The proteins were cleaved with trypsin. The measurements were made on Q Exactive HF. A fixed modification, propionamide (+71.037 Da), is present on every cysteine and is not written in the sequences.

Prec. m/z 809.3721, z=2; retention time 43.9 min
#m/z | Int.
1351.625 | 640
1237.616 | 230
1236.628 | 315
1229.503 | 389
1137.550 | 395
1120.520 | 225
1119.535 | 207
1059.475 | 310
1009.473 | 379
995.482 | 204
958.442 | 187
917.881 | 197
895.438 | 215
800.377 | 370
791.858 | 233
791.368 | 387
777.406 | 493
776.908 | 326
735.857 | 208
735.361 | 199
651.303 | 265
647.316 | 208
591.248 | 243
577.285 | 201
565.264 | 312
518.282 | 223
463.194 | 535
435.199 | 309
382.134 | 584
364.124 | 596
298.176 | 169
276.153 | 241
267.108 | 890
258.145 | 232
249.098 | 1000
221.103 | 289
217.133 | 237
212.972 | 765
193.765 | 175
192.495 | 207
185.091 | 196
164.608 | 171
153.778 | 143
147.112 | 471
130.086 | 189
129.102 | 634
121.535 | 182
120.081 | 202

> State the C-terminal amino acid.
Lysine, written K.

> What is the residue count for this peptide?
A total of 13 residues.

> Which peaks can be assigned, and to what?
120.081 [immonium F]; 129.102 [y1-H2O]; 130.086 [y1-NH3]; 147.112 [y1]; 249.098 [b2-H2O]; 258.145 [y2-H2O]; 267.108 [b2]; 276.153 [y2]; 364.124 [b3-H2O]; 382.134 [b3]; 463.194 [b4-H2O]; 518.282 [y4]; 591.248 [b5-H2O]; 647.316 [y5]; 735.857 [y12-H2O^2+]; 800.377 [precursor-H2O^2+]; 895.438 [y7]; 1009.473 [y8]; 1119.535 [y9-H2O]; 1120.520 [y9-NH3]; 1137.550 [y9]; 1229.503 [b10]; 1236.628 [y10]; 1351.625 [y11]

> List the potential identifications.
#1 EHDVQNTFEEIEK | 99%

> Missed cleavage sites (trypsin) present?
Count: 0.